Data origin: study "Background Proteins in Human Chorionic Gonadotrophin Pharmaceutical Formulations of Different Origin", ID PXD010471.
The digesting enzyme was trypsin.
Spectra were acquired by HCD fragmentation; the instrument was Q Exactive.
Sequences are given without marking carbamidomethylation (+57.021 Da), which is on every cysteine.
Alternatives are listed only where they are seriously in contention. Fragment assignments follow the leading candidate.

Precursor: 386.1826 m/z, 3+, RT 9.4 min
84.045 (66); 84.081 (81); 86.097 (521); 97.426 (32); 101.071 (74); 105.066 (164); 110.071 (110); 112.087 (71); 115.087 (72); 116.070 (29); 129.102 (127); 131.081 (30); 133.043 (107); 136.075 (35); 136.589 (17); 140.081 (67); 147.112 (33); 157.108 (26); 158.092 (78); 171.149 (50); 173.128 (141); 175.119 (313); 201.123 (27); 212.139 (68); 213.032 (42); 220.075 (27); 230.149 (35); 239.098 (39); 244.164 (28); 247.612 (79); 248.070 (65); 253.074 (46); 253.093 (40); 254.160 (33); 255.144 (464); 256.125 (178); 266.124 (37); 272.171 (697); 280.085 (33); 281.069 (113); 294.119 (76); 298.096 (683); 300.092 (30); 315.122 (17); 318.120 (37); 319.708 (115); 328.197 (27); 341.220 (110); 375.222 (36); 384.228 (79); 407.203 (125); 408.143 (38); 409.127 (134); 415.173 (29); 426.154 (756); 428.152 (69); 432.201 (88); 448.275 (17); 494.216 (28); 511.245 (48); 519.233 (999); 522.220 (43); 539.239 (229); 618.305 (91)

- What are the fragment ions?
  519.23: y4+, 426.15: b3+, 272.17: y2+, 298.10: b2+, 86.10: imm L/I, 255.14: y2-NH3+, 175.12: y1+, 539.24: b4+, 409.13: b3-NH3+, 341.22: internal QLV, 110.07: imm H, 133.04: a1+, 618.31: y5+, 432.20: y3+, 158.09: y1-NH3+, 101.07: imm Q, 112.09: imm R-NH3, 84.05: imm Q-NH3, 248.07: internal SC, 511.25: a4+, 408.14: b3-H2O+, 266.12: internal HQ, 254.16: y2-H2O+, 280.09: b2-H2O+, 415.17: y3-NH3+, 220.08: internal SC-CO, 157.11: y1-H2O+, 136.59: y2++

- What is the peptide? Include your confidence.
  CHQLVSCPR
ID confidence: confident

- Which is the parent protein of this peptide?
  Pro-epidermal growth factor (EGF, P01133), residues 395 to 403.

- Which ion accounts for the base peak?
  m/z 519.233 is labelled y4+, which refers to the last 4 residues (SCPR), charge 1+.

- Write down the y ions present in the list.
  y1, y2, y3, y4 and y5.

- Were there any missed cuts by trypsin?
  No missed cleavages.